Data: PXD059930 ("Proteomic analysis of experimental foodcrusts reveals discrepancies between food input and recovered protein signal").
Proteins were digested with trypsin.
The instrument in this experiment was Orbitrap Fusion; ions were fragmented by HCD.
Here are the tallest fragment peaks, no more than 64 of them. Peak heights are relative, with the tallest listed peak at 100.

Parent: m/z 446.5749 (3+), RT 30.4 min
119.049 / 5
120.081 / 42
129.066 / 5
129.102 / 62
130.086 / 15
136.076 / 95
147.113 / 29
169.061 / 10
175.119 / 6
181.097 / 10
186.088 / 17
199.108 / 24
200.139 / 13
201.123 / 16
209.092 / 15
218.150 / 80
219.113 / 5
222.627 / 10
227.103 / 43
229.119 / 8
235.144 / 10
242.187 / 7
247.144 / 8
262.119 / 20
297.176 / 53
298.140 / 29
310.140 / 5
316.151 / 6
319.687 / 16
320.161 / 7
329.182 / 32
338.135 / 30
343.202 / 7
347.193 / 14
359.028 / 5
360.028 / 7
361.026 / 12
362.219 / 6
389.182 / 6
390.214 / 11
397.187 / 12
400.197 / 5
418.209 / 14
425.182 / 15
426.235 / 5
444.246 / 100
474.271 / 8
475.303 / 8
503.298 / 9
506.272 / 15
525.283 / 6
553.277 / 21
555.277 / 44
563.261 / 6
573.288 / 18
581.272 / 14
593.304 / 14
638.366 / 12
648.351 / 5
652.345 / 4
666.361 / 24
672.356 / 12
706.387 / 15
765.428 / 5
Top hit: LKGGFYVEPEAK
Estimated confidence: 0.99
Also possible: n/a
Elemental formula: C63H96N14O18 | Calculated monoisotopic mass: 1336.7027 Da | Mass error: +0.1 ppm | Intensity explained: 69% | Cleavages seen: 8 of 11 | Protein: Uncharacterized protein (BVRB_2g044840, A0A0J8BDD7) | Residues: 73-84 | Organism: Beta vulgaris | Precursor neutral mass: 1336.703 Da | Stretches of unproven order: L1-K2, G3-F5
Labelled peaks:
immonium F 120.081
y1-H2O 129.102
y1-NH3 130.086
immonium Y 136.076
y1 147.113
internal-EP-CO 199.108
y2-H2O 200.139
y2-NH3 201.123
internal-EP-H2O 209.092
y2 218.150
y4++ 222.627
internal-EP 227.103
internal-VE 229.119
b2 242.187
internal-GGF 262.119
internal-PEA 298.140
y3-H2O 329.182
y3 347.193
internal-KGGF 390.214
internal-GGFY 425.182
y4-H2O 426.235
y4 444.246
a5 475.303
b5 503.298
y5-H2O 555.277
y5 573.288
a6 638.366
b6-H2O 648.351
b6 666.361
y6 672.356
b7 765.428